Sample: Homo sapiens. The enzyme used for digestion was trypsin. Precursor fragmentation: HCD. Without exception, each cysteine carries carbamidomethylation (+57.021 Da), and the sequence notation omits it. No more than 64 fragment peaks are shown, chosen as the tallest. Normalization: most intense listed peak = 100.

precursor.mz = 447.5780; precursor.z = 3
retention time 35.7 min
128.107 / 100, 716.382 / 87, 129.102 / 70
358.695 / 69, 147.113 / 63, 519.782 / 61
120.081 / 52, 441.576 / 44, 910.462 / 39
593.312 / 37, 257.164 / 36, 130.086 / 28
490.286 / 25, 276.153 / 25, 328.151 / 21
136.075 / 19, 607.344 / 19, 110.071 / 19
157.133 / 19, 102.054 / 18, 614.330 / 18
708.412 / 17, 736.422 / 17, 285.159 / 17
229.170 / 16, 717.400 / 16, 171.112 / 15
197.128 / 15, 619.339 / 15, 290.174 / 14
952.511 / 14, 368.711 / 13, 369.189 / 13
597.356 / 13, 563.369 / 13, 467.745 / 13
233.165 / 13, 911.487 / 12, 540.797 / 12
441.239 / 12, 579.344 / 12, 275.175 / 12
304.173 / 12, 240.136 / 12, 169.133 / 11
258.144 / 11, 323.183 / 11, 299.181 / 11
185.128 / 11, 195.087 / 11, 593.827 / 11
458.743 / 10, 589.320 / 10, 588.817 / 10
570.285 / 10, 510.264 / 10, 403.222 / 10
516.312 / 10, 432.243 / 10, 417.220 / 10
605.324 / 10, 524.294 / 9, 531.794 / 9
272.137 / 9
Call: [Acetyl]-LFKGHPETLEK, very strong, 99%
Formula: C62H97N15O18; Calculated monoisotopic mass: 1339.7136 Da; Error: -1.1 ppm; Intensity explained: 61%; Taxon: Homo sapiens; Precursor neutral mass: 1339.712 Da; Order taken from the database: G4-H5, P6-E7, T8-L9
Fragment assignments: 147.113 [y1], 276.153 [y2], 490.286 [y4], 716.382 [y6], 358.695 [y6(2+)], 910.462 [y8], 519.782 [y9(2+)], 593.312 [y10(2+)], 129.102 [y1-H2O], 130.086 [y1-NH3], 258.144 [y2-H2O], 285.159 [b2-H2O], 304.173 [b5-H2O(2+)], 417.220 [b7-H2O(2+)], 467.745 [b8-H2O(2+)], 128.107 [a1], 275.175 [a2], 441.576 [parent-H2O(3+)], 195.087 [int GH], 323.183 [int KGH], 328.151 [int PET], 102.054 [imm E], 110.071 [imm H], 120.081 [imm F]